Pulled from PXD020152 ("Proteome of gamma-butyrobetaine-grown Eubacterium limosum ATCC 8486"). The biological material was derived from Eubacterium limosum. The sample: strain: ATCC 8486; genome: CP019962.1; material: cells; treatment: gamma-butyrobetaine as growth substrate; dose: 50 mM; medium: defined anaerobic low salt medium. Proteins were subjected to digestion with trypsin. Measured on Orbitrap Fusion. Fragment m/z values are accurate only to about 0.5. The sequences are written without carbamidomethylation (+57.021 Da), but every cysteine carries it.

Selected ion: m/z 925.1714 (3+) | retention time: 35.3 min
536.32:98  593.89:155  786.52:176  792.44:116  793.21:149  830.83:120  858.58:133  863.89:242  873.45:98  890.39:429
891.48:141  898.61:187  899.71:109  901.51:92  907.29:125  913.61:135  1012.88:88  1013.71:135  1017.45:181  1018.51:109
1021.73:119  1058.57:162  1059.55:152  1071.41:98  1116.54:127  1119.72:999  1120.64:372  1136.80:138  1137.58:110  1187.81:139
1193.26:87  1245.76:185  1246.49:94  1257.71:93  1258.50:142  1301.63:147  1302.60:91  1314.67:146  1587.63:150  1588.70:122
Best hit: ALVDHPDAVVVNEIDKEQSIVLELK (confidence 99%)
Molecular formula: C123H205N31O41; Monoisotopic mass: 2772.4909 Da; Precursor mass error: +0.5 ppm; Intensity explained: 64%; Bond coverage: 15 of 24; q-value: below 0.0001; Protein: RNA-binding protein KhpA (khpA, A0AAC9QW20); Residues: 11-35; Neutral mass: 2772.492 Da; Residues the ladder does not order: A1-L2, A8-V10, N12-I14, E17-V21
Marked peaks:
536.32:98[b(5)]  593.89:155[y(10)^2]  786.52:176[unassigned]  792.44:116[y(21)^3]  793.21:149[unassigned]  830.83:120[y(22)^3]  858.58:133[b(16)^2]  863.89:242[y(23)^3]  873.45:98[unassigned]  890.39:429[a(9)]
891.48:141[unassigned]  898.61:187[unassigned]  899.71:109[unassigned]  901.51:92[unassigned]  907.29:125[unassigned]  913.61:135[unassigned]  1012.88:88[unassigned]  1013.71:135[y(18)^2]  1017.45:181[b(10)]  1018.51:109[b(10) 13C]
1021.73:119[unassigned]  1058.57:162[y(9)]  1059.55:152[unassigned]  1071.41:98[y(19)^2]  1116.54:127[b(11)]  1119.72:999[y(20)^2]  1120.64:372[unassigned]  1136.80:138[b(21)^2]  1137.58:110[unassigned]  1187.81:139[unassigned]
1193.26:87[b(22)^2]  1245.76:185[y(22)^2]  1246.49:94[unassigned]  1257.71:93[b(23)^2]  1258.50:142[unassigned]  1301.63:147[y(11)]  1302.60:91[y(11) 13C]  1314.67:146[b(24)^2]  1587.63:150[b(15)]  1588.70:122[b(15) 13C]